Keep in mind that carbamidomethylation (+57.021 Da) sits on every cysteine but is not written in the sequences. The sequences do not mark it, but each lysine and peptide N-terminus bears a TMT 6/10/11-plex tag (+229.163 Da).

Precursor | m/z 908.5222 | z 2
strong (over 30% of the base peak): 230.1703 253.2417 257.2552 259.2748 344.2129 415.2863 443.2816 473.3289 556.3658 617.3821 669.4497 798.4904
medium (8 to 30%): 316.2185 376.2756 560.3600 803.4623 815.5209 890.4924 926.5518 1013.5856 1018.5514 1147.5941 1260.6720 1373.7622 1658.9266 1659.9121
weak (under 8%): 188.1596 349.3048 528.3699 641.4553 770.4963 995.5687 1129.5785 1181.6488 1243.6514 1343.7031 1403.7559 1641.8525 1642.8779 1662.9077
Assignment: NVIIEQSWGSPK, 99%
Mods: only the fixed ones | Chemical formula: C77[13C]8H136N18[15N]2O23 | Calculated mass: 1815.0296 Da | Precursor mass error: +0.1 ppm | Share of listed intensity explained: 69% | Bonds covered: 11 of 11 | Taxon: Mytilus galloprovincialis
Annotation: 376.2756: y(1); 473.3289: y(2); 560.3600: y(3); 617.3821: y(4); 803.4623: y(5); 890.4924: y(6); 1018.5514: y(7); 1147.5941: y(8); 1260.6720: y(9); 1373.7622: y(10); 344.2129: b(1); 443.2816: b(2); 556.3658: b(3); 669.4497: b(4); 798.4904: b(5); 926.5518: b(6); 1013.5856: b(7); 1343.7031: b(10); 1129.5785: y(8)-H2O; 1243.6514: y(9)-NH3; 995.5687: b(7)-H2O; 1181.6488: b(8)-H2O; 316.2185: a(1); 415.2863: a(2); 528.3699: a(3); 641.4553: a(4); 770.4963: a(5); 230.1703: intact tag

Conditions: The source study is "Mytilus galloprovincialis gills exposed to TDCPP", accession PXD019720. This sample is of Mytilus galloprovincialis origin. Sample conditions: run type: fraction series; material: gills; mixed conditions: control, solvent control (acetone) and TDCPP 10 µg/L at 7 and 28 days; extract: high pH reversed-phase peptide fraction; fraction: fraction 6. For digestion, trypsin was used. Note that the instrument was LTQ Orbitrap Elite.